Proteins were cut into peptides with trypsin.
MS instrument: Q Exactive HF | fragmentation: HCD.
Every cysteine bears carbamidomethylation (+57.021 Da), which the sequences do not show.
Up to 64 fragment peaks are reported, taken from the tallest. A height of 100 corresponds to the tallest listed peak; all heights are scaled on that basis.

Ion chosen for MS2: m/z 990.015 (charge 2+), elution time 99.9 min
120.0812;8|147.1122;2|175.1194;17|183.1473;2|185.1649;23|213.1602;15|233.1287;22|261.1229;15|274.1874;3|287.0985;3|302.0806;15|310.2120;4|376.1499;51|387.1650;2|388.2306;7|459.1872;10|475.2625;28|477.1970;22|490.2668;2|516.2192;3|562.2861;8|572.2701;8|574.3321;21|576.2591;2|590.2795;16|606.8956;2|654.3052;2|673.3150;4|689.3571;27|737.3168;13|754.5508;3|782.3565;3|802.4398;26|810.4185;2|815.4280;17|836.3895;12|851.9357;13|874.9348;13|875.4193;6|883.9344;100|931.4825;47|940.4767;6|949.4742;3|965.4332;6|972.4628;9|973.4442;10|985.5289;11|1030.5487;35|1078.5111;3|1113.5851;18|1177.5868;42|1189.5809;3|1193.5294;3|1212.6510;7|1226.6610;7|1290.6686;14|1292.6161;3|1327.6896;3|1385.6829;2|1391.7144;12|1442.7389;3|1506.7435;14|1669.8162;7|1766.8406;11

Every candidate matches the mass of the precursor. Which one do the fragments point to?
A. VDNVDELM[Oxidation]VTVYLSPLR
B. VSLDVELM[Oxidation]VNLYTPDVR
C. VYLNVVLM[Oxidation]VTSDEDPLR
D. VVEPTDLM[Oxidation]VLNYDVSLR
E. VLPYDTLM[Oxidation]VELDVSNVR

E (VLPYDTLM[Oxidation]VELDVSNVR). Matched b and y ions per candidate: 2 for A, 3 for B, 3 for C, 4 for D and 20 for E.

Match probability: 99%
Marked peaks:
175.1194  y1
185.1649  a2
213.1602  b2
233.1287  int(PY-28)
261.1229  int(PY)
274.1874  y2
310.2120  b3
376.1499  int(PYD)
388.2306  y3
475.2625  y4
477.1970  int(PYDT)
574.3321  y5
590.2795  int(PYDTL)
689.3571  b6
737.3168  int(PYDTLM[Oxidation])
802.4398  b7
851.9357  y15-64^2+
874.9348  y15-18^2+
875.4193  y15-17^2+
883.9344  y15^2+
931.4825  y8
940.4767  y16^2+
949.4742  b8
1030.5487  y9
1113.5851  y10-64
1177.5868  b10
1226.6610  b11-64
1290.6686  b11
1391.7144  y12
1506.7435  y13
1669.8162  y14
1766.8406  y15